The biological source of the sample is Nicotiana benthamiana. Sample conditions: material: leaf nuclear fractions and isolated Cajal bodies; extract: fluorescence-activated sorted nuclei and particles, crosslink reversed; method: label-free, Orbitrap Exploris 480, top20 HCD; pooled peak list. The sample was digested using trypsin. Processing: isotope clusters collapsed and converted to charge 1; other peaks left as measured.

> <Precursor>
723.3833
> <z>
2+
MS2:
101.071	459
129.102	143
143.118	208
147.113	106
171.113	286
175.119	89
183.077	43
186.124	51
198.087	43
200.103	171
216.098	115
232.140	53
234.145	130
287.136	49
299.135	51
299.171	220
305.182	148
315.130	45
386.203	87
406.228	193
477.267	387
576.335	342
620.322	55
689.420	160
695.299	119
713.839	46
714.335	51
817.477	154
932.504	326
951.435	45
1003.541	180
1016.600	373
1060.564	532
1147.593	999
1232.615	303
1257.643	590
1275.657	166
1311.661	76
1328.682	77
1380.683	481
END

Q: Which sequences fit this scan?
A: VAQSGADQIVATASK
Conf.: high
Also possible: none in contention

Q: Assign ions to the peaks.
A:
  147.113 y1
  234.145 y2
  305.182 y3
  406.228 y4
  477.267 y5
  576.335 y6
  689.420 y7
  817.477 y8
  932.504 y9
  1003.541 y10
  1060.564 y11
  1147.593 y12
  1275.657 y13
  171.113 b2
  299.171 b3
  386.203 b4
  129.102 y1-H2O
  1257.643 y13-H2O
  1328.682 y14-H2O
  143.118 a2
  198.087 int QS-H2O
  200.103 int AQ
  216.098 int QS
  287.136 int AQS
  315.130 int ADQ
  101.071 imm. Q

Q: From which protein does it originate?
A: Ribosome biogenesis protein WDR12 homolog (LOC107809177, A0A1S4BK64, Nicotiana tabacum), residues 168 to 182.